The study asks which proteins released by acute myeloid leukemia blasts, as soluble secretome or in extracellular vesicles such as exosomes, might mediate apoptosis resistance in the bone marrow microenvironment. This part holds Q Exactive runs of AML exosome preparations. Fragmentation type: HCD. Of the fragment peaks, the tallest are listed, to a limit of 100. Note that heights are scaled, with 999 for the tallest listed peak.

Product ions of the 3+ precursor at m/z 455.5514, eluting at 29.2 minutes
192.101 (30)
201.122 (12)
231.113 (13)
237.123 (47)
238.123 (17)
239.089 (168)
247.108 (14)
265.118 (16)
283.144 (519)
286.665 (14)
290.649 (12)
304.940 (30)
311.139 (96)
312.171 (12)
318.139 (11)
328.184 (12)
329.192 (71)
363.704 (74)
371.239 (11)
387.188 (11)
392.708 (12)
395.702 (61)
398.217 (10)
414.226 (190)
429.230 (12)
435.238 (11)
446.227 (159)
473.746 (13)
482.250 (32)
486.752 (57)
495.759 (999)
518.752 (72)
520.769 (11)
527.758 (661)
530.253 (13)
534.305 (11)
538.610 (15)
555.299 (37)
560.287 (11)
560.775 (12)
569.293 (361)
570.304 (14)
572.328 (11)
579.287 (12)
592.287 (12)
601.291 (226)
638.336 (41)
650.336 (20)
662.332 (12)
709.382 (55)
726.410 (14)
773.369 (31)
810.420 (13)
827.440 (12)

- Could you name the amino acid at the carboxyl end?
  The residue is arginine (R).

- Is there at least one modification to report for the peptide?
  Yes, list oxidation on M6.

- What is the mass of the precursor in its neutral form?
  The neutral mass is 1363.632 Da, from (m/z − 1.00728) × 3.

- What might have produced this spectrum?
  #1 YFYTAM[Oxidation]SRPGR (0.99)

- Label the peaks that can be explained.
  237.123 [internal YT-CO] | 247.108 [internal YT-H2O] | 265.118 [internal YT] | 283.144 [a2] | 286.665 [y5^2+] | 311.139 [b2] | 329.192 [y3] | 363.704 [y7-CH4SO^2+] | 387.188 [y7-NH3^2+] | 395.702 [y7^2+] | 398.217 [internal SRPG] | 414.226 [y8-CH4SO^2+] | 446.227 [y8^2+] | 495.759 [y9-CH4SO^2+] | 518.752 [y9-H2O^2+] | 527.758 [y9^2+] | 555.299 [y5-NH3] | 569.293 [y10-CH4SO^2+] | 572.328 [y5] | 592.287 [y10-H2O^2+] | 601.291 [y10^2+] | 773.369 [y7-NH3]